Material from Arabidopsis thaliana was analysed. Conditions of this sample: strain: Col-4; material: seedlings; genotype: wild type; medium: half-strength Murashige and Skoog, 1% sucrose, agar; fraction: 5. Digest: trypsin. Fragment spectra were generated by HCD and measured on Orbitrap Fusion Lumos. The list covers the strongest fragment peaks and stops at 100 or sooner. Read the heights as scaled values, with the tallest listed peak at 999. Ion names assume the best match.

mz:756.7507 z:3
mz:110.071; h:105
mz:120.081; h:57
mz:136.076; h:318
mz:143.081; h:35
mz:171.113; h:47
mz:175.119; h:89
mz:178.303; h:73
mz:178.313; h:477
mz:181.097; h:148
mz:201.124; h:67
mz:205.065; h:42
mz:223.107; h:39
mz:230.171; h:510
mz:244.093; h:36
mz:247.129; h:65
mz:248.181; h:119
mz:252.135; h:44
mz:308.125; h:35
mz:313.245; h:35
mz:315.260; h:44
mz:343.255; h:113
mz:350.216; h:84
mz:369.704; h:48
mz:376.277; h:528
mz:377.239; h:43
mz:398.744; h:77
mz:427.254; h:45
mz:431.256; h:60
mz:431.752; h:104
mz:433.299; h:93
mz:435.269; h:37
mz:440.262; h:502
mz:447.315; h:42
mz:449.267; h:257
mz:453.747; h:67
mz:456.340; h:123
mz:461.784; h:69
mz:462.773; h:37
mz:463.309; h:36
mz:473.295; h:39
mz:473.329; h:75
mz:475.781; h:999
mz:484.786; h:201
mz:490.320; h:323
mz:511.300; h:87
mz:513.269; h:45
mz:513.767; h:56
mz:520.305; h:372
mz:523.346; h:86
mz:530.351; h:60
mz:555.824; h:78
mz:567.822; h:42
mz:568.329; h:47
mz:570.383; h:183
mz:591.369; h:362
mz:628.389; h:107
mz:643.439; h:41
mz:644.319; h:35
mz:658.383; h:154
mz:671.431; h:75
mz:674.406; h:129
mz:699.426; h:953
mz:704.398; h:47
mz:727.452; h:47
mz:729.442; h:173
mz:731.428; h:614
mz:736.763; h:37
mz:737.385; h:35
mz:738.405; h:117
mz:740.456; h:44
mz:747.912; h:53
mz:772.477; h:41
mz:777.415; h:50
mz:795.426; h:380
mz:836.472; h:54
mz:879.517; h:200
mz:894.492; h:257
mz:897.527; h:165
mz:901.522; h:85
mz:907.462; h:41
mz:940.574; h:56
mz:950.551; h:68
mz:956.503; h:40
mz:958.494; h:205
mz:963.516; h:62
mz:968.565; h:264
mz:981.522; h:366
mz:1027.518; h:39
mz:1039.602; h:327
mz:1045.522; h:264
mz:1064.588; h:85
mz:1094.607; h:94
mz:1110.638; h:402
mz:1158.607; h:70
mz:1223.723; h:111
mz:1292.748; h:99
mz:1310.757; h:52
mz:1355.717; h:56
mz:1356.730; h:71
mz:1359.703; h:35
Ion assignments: 376.277 [y1], 490.320 [y2], 591.369 [y3], 738.405 [y4], 369.704 [y4++], 795.426 [y5], 958.494 [y6], 1045.522 [y7], 1158.607 [y8], 343.255 [b1], 456.340 [b2], 570.383 [b3], 699.426 [b4], 897.527 [b6], 968.565 [b7], 1039.602 [b8], 1110.638 [b9], 1223.723 [b10], 1310.757 [b11], 473.295 [y2-NH3], 674.406 [y4-CH4SO], 731.428 [y5-CH4SO], 777.415 [y5-H2O], 894.492 [y6-CH4SO], 981.522 [y7-CH4SO], 1027.518 [y7-H2O], 1094.607 [y8-CH4SO], 879.517 [b6-H2O], 950.551 [b7-H2O], 1292.748 [b11-H2O], 315.260 [a1], 671.431 [a4], 940.574 [a7], 143.081 [internal-AA], 201.124 [internal-LS], 205.065 [internal-GM(+15.99)], 244.093 [internal-NE], 308.125 [internal-SYG], 136.076 [immonium Y], 230.171 [cleaved tag]
First choice: (+229.16)-IINEPTAAALSYGM(+15.99)TNK(+229.16) (near certain, 99%)
Monoisotopic mass: 2267.2237 Da | Precursor mass error: +2.9 ppm | Explained intensity: 56% | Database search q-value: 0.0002 | Residues the ladder does not order: P5-T6